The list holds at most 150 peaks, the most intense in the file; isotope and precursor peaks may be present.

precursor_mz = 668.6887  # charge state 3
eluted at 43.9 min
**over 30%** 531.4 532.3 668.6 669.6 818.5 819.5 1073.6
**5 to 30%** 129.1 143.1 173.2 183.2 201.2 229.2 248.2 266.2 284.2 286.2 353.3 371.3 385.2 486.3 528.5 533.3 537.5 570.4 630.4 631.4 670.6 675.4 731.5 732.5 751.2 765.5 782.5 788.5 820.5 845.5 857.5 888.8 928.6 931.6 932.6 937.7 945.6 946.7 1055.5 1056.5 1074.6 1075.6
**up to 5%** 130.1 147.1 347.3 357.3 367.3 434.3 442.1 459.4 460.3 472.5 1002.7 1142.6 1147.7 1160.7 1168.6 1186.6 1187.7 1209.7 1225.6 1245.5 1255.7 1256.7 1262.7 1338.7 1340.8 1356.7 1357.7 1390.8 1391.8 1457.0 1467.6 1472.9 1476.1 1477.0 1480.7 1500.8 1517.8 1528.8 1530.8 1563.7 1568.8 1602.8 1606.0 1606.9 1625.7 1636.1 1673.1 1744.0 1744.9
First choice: LN[Deamidated]GISKGADSELSTVPSVTK
Posterior probability: 0.98
Theoretical neutral mass: 2003.0423 Da; Mass error: +1.0 ppm; Source protein: 28S rRNA (cytosine(4447)-C(5))-methyltransferase (NOP2, P46087); Position in protein: 650-669; Residues the ladder does not order: L1-N2, I4-S5, G7-A8, S10-E11
Identified fragments: y1-H2O 129.1 | y1 147.1 | a2 201.2 | b2 229.2 | y2 248.2 | y5++ 266.2 | b3 286.2 | y3 347.3 | a4 371.3 | y4 434.3 | b5 486.3 | b11-H2O++ 528.5 | y5 531.4 | y5 iso1 532.3 | b11++ 537.5 | y6 630.4 | y6 iso1 631.4 | y7 731.5 | y7 iso1 732.5 | y8 818.5 | y8 iso1 819.5 | b9 857.5 | y18++ 888.8 | y9 931.6 | b11-H2O 1055.5 | b11 1073.6 | b11 iso1 1074.6 | y11 1147.7 | b12 1186.6 | b12 iso1 1187.7 | y12 1262.7 | b14-H2O 1356.7 | y14 1390.8 | y14 iso1 1391.8

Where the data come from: The sample analysed here came from Homo sapiens. Sample details: strain: HEK293T; material: cells; extract: GFP-Trap immunoprecipitate, on-bead tryptic digest. Enzymatic digestion was performed using trypsin. The fragmentation method was HCD, and the measurements were made on Orbitrap Fusion. Fragment m/z values are accurate only to about 0.5.